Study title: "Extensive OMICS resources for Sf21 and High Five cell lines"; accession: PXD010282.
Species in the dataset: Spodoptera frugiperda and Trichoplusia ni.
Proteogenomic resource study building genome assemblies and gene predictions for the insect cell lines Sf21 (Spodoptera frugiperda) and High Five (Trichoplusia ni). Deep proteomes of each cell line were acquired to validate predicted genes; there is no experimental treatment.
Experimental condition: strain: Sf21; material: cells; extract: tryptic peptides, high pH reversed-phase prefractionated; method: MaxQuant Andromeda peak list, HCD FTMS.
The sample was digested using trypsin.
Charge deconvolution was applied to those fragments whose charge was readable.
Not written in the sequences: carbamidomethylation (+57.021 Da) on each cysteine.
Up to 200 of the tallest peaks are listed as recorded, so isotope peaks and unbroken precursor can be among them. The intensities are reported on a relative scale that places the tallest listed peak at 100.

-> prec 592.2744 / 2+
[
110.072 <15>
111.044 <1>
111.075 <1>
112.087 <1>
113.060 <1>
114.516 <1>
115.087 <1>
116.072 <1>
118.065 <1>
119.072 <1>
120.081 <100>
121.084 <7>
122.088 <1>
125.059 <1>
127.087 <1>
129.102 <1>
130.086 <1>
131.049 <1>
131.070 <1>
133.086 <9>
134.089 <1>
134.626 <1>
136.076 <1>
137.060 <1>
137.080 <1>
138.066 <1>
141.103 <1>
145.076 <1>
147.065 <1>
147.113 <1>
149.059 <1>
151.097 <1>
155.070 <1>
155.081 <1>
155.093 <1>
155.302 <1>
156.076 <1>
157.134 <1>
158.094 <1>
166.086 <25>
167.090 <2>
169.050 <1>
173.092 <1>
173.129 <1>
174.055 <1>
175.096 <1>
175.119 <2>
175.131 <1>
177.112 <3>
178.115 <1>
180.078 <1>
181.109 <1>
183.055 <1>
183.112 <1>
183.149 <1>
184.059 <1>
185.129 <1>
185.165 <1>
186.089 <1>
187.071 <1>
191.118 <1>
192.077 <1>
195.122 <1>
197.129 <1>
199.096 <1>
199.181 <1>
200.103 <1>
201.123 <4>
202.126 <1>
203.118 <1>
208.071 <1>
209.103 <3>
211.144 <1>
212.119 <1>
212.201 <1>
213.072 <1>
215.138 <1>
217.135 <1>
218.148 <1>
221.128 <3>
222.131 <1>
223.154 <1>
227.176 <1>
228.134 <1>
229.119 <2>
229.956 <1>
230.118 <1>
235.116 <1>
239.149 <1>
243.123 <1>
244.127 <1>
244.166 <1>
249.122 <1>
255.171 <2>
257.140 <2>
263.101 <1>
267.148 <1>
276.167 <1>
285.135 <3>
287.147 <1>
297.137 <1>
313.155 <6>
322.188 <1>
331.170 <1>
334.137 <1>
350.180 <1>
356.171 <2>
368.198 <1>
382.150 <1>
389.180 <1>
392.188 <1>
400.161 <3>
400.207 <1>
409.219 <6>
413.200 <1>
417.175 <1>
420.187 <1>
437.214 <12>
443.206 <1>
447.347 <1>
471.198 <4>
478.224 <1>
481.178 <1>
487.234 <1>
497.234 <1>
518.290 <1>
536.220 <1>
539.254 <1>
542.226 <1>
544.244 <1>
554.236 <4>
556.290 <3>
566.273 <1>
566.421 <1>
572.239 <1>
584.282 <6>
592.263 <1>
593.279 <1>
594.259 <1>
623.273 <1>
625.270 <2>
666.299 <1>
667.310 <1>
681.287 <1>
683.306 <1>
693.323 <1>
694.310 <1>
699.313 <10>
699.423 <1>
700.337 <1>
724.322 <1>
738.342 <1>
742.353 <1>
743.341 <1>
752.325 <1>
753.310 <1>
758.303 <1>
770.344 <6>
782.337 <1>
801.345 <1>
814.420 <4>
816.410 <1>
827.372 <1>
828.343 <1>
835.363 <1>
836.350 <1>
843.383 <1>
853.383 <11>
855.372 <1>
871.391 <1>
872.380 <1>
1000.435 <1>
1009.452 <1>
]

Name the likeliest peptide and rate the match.
1) DLAHFDATFF | 0.99

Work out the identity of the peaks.
imm. F at 120.08, y1 at 166.09, imm. H at 110.07, b4 at 437.21, b8-H2O at 853.38, b6 at 699.31, imm. F isotope at 121.08, y2 at 313.16, b5 at 584.28, a4 at 409.22, b7 at 770.34, a2 at 201.12, internal-AHFD at 471.20, a5 at 556.29, internal-HFD at 400.16, internal-AH at 209.10, internal-HF at 285.14, internal-TF-CO at 221.13, y1 isotope at 167.09, b2 at 229.12, internal-AHF at 356.17, internal-HF-CO at 257.14, b8 at 871.39, internal-AH-CO at 181.11, a7 at 742.35, internal-LAH at 322.19, internal-TF at 249.12, internal-FD at 263.10, imm. H isotope at 111.08, internal-TF-CO isotope at 222.13, internal-AT-H2O at 155.08, b5-H2O at 566.27, internal-AT at 173.09, a2 isotope at 202.13, internal-LA at 185.13, imm. F 2nd isotope at 122.09, internal-LA-CO at 157.13, internal-DA at 187.07, y8^2 at 478.22

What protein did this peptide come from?
Fatty acid synthase (SFRICE_016610, A0A2H1WN88, Spodoptera frugiperda), residues 131 to 140; the same sequence is also encoded elsewhere (other genes: 2).

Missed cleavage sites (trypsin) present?
Missed sites: 0.